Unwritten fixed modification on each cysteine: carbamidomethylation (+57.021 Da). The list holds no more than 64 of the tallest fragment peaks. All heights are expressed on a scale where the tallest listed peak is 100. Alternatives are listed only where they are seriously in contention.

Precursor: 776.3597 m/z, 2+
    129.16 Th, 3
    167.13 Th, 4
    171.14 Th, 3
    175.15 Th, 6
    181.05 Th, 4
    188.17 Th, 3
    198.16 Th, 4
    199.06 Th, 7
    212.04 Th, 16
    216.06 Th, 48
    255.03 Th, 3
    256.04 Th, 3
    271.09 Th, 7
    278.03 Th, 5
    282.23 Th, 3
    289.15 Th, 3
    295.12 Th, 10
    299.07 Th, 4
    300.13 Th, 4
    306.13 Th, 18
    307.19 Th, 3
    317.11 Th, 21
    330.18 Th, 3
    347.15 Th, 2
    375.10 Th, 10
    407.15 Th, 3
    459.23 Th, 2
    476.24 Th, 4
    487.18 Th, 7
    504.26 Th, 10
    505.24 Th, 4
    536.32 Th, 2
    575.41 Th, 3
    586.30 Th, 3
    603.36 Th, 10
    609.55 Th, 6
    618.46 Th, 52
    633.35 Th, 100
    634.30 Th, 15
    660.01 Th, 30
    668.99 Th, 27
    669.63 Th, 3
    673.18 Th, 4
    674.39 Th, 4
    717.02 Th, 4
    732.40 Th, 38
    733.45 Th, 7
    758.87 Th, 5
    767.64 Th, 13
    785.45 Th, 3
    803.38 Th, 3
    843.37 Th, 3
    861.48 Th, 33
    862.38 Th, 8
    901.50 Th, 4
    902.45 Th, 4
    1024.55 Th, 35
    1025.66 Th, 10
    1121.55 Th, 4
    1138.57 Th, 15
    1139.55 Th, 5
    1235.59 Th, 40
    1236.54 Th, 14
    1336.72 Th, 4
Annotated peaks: y1 = 175.15, a2 = 188.17, b2-H2O = 198.16, b2-NH3 = 199.06, b2 = 216.06, b3-H2O = 299.07, b3-NH3 = 300.13, y2 = 306.13, b3 = 317.11, y4 = 536.32, y10²⁺ = 618.46, y5 = 633.35, y5 isotope = 634.30, y11-H2O²⁺ = 660.01, y11²⁺ = 668.99, y6 = 732.40, y6 isotope = 733.45, prec-H2O²⁺ = 767.64, b7-NH3 = 803.38, y7-H2O = 843.37, y7 = 861.48, y7 isotope = 862.38, b8-H2O = 901.50, b8-NH3 = 902.45, y8 = 1024.55, y8 isotope = 1025.66, y9-NH3 = 1121.55, y9 = 1138.57, y9 isotope = 1139.55, y10 = 1235.59, y10 isotope = 1236.54, y11 = 1336.72
Candidates:
- TNTPNYEVPTEMR, confident, 99%
Modified residues: none
Calculated monoisotopic mass: 1550.7035 Da
Precursor error: +0.9 ppm
Intensity explained: 79%
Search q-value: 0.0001
Order taken from the database: T1-N2, T10-E11

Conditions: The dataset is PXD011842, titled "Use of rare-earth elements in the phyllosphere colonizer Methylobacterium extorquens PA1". The material is from Methylorubrum extorquens PA1. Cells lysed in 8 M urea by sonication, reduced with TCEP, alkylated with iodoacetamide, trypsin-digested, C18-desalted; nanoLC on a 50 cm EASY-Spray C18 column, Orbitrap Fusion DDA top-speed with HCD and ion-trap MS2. The sample: strain: PA1; material: bacterial cells; setting: in planta (Arabidopsis thaliana phyllosphere). Proteolysis: trypsin. The mass spectrometer used was Orbitrap Fusion, with HCD as the fragmentation method. The fragment scans are low resolution (about ±0.5 m/z).